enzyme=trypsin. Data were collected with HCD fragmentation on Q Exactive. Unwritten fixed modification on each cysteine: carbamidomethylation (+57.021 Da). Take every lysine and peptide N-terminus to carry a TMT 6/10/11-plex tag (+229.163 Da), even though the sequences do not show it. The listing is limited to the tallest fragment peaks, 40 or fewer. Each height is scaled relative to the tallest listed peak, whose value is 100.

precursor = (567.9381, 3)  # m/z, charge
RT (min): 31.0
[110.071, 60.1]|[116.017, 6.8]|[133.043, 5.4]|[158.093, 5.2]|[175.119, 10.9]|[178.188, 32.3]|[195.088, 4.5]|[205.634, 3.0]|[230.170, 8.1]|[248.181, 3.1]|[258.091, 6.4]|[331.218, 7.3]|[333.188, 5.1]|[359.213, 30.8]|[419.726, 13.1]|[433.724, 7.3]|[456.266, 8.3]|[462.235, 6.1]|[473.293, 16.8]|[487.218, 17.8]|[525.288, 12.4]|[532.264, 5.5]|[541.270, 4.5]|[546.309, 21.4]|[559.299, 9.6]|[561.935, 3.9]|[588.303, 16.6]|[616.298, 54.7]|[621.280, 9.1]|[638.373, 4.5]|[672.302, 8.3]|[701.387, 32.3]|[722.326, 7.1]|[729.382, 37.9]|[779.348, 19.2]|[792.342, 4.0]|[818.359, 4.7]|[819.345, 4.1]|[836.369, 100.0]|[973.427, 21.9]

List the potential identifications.
EPCLHGGTCQGTR (0.99)

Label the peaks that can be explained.
175.119 (y1 +R); 333.188 (y3 +GT); 621.280 (y5 +CQ); 722.326 (y6 +T); 779.348 (y7 +G); 836.369 (y8 +G); 973.427 (y9 +H); 487.218 (y9 2+); 672.302 (y12 2+ +PCL); 359.213 (b1 +E); 456.266 (b2 +P); 616.298 (b3 +C); 729.382 (b4 +L); 433.724 (b5 2+ +H); 462.235 (b6 2+ +G); 541.270 (b8 2+ +GT); 158.093 (y1-NH3); 818.359 (y8-H2O); 819.345 (y8-NH3); 532.264 (b8-H2O 2+); 331.218 (a1); 588.303 (a3); 701.387 (a4); 561.935 (prec-H2O 3+); 195.088 (HG internal); 258.091 (PC internal); 110.071 (immonium H); 133.043 (immonium C(cam)); 230.170 (cleaved tag)

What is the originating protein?
Basement membrane-specific heparan sulfate proteoglycan core protein (HSPG2, P98160), residues 4151 to 4163.

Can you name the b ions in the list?
b1, b2, b3, b4, b5, b6 and b8.

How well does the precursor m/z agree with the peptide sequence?
That is an error of -0.1 ppm, since the calculated m/z is 567.9381.